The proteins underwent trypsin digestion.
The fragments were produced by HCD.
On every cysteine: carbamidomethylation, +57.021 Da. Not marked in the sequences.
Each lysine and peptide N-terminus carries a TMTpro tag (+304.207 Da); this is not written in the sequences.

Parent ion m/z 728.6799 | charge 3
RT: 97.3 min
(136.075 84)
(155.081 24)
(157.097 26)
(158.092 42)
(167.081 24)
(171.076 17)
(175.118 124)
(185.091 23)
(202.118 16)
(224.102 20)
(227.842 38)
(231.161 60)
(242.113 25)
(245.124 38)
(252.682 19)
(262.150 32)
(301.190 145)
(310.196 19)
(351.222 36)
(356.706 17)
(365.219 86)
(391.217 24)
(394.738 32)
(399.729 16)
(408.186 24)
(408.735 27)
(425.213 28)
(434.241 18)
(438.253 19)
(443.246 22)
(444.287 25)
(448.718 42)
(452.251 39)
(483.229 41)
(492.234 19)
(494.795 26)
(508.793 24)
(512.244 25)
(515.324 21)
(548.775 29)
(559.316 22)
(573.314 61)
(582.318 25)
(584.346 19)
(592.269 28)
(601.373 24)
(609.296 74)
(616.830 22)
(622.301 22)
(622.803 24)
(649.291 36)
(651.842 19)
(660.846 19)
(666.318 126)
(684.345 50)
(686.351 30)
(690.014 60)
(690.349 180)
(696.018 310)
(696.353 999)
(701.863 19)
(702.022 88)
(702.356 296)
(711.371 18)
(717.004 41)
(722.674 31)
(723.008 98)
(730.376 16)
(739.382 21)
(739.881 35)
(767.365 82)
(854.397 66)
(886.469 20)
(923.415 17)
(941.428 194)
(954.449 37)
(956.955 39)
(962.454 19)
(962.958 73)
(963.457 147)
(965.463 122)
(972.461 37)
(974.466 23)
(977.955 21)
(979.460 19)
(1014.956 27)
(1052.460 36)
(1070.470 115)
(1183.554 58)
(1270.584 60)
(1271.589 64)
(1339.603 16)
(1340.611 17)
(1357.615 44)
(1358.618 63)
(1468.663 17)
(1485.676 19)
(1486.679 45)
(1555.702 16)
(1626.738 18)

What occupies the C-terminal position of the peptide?
R = arginine.

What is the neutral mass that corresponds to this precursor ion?
Subtract 1.00728 from the m/z and multiply the result by 3: 2183.018 Da.

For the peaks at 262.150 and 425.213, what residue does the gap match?
The gap is 163.063, which matches tyrosine (Y), residue mass 163.063.

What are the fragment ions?
mz,ion
696.018,prec-H3PO4³⁺
941.428,y9
301.190,b3-H3PO4²⁺
666.318,y6
175.118,y1
1070.470,y10
723.008,prec-NH3³⁺
365.219,b4-H3PO4²⁺
136.075,immonium Y
767.365,y7
609.296,y5
854.397,y8
1271.589,y12 iso1
1358.618,y13 iso1
573.314,b8-H3PO4²⁺
231.161,b1²⁺
1270.584,y12
1183.554,y11
1357.615,y13
158.092,y1-NH3
448.718,b5-H2O²⁺
452.251,b6-H3PO4²⁺
245.124,y2-NH3
649.291,y6-NH3
1052.460,y10-H2O
739.881,b12-H3PO4²⁺ iso1
262.150,y2
722.674,prec-H2O³⁺
548.775,b7-H2O²⁺
592.269,y5-NH3
425.213,y3
408.735,b5-H3PO4²⁺
157.097,int PS-CO
512.244,y4
242.113,int GPS
155.081,int GP
622.803,b8²⁺ iso1
408.186,y3-NH3
167.081,int PS-H2O
601.373,b3-H3PO4
508.793,b7-H3PO4²⁺
185.091,int PS
622.301,b8²⁺
616.830,b9-H3PO4²⁺
515.324,b2-NH3
739.382,b12-H3PO4²⁺
224.102,int GPS-H2O
1485.676,y14
492.234,b6-H2O²⁺
1340.611,y13-H2O iso1
923.415,y9-H2O
1339.603,y13-H2O

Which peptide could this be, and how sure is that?
RAS[+79.9663]QSSLESSTGPSYSR - 99%

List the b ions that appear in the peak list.
b1 and b8.

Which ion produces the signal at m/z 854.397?
The ion observed at m/z 854.397 is y8. It represents the last 8 residues (STGPSYSR), charge 1+.

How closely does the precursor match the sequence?
m/z calculated: 728.6800. Resulting error: -0.1 ppm.

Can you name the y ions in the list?
y1, y2, y3, y4, y5, y6, y7, y8, y9, y10, y11, y12, y13 and y14.